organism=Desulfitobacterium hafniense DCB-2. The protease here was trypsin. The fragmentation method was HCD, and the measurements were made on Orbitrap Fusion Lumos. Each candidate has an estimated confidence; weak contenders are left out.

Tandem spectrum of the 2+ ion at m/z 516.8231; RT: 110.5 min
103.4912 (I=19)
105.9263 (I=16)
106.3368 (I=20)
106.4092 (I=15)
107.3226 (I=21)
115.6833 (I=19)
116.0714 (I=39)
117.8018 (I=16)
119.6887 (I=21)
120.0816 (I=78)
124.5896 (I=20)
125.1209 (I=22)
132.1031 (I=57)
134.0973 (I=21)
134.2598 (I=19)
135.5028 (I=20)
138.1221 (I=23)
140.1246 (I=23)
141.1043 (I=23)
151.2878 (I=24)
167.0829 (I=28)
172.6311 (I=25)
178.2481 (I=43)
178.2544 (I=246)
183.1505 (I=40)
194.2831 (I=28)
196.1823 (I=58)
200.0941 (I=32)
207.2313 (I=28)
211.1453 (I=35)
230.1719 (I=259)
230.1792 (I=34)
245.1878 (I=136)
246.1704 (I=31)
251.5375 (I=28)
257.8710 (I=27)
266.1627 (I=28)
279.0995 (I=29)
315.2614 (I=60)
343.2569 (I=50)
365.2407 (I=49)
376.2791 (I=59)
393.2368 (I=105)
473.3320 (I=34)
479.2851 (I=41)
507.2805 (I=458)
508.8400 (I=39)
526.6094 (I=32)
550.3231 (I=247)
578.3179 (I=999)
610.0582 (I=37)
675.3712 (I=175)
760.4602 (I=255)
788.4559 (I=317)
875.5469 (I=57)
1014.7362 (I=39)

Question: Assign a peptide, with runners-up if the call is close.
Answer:
1. (+229.16)-YNAPILL [secure, 98%]

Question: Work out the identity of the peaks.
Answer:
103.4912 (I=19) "none"
105.9263 (I=16) "none"
106.3368 (I=20) "none"
106.4092 (I=15) "none"
107.3226 (I=21) "none"
115.6833 (I=19) "none"
116.0714 (I=39) "none"
117.8018 (I=16) "none"
119.6887 (I=21) "none"
120.0816 (I=78) "none"
124.5896 (I=20) "none"
125.1209 (I=22) "none"
132.1031 (I=57) "y1"
134.0973 (I=21) "none"
134.2598 (I=19) "none"
135.5028 (I=20) "none"
138.1221 (I=23) "none"
140.1246 (I=23) "none"
141.1043 (I=23) "none"
151.2878 (I=24) "none"
167.0829 (I=28) "none"
172.6311 (I=25) "none"
178.2481 (I=43) "none"
178.2544 (I=246) "none"
183.1505 (I=40) "PI-CO internal"
194.2831 (I=28) "none"
196.1823 (I=58) "none"
200.0941 (I=32) "none"
207.2313 (I=28) "none"
211.1453 (I=35) "PI internal"
230.1719 (I=259) "whole tag"
230.1792 (I=34) "none"
245.1878 (I=136) "y2"
246.1704 (I=31) "none"
251.5375 (I=28) "none"
257.8710 (I=27) "none"
266.1627 (I=28) "none"
279.0995 (I=29) "none"
315.2614 (I=60) "none"
343.2569 (I=50) "none"
365.2407 (I=49) "a1"
376.2791 (I=59) "none"
393.2368 (I=105) "b1"
473.3320 (I=34) "none"
479.2851 (I=41) "a2"
507.2805 (I=458) "b2"
508.8400 (I=39) "none"
526.6094 (I=32) "none"
550.3231 (I=247) "a3"
578.3179 (I=999) "b3"
610.0582 (I=37) "none"
675.3712 (I=175) "b4"
760.4602 (I=255) "a5"
788.4559 (I=317) "b5"
875.5469 (I=57) "none"
1014.7362 (I=39) "none"

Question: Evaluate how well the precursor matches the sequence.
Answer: The theoretical value, m/z 516.8182, yields a relative error of +9.5 ppm.

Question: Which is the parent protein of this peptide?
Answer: Putative cell wall binding repeat 2-containing protein (Dhaf_2155, B8FS51), residues 93 to 99; the same sequence is also encoded elsewhere (other genes: 1).

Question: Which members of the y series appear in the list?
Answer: y1 and y2.

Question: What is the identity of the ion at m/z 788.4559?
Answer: m/z 788.4559 = b5; the first 5 residues (YNAPI), charge 1+.